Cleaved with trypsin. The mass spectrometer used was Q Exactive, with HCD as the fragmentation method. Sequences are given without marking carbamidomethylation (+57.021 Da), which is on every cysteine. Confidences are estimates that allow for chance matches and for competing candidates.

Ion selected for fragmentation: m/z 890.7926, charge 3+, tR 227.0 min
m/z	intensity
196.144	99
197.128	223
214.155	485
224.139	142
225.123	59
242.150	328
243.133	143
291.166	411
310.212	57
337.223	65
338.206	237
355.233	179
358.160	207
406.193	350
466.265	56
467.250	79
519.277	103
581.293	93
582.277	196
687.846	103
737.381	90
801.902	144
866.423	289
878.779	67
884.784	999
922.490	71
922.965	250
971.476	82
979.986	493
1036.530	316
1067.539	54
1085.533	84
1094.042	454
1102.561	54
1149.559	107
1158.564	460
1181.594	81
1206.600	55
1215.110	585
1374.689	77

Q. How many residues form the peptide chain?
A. It contains 23 residues.

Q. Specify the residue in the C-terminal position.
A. That is lysine (K).

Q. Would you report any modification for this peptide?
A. Yes. What should be reported: deamidation on N20.

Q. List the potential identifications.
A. QLLEDLNLEEVAEQLREEIN(+0.98)GSK (99%)

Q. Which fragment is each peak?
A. prec-H2O³⁺ 884.784, y21²⁺ 1215.110, y17²⁺ 979.986, a2 214.155, y20²⁺ 1158.564, y19²⁺ 1094.042, y3 291.166, y4 406.193, b2 242.150, y18²⁺ 1036.530, y15²⁺ 866.423, y16²⁺ 922.965, b3-NH3 338.206, internal LED 358.160, b5-NH3 582.277, b3 355.233, y14²⁺ 801.902, internal LE 243.133, b2-H2O 224.139, y20-H2O²⁺ 1149.559, y12²⁺ 687.846, y5 519.277, b5-H2O 581.293, y13²⁺ 737.381, y19-NH3²⁺ 1085.533, y17-NH3²⁺ 971.476, b20-H2O²⁺ 1181.594, b4-NH3 467.250, y12 1374.689, b8-NH3 922.490, b3-H2O 337.223, b2-NH3 225.123, b4-H2O 466.265, y21-NH3²⁺ 1206.600, b18-H2O²⁺ 1067.539

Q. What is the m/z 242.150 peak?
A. The peak at m/z 242.150 is the ion b2, which here means the first 2 residues (QL), charge 1+.

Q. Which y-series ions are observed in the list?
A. y3, y4, y5, y12, y13, y14, y15, y16, y17, y18, y19, y20 and y21.

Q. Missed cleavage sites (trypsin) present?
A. Yes; the enzyme missed 1, after R16.

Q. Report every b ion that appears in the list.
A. b2 and b3.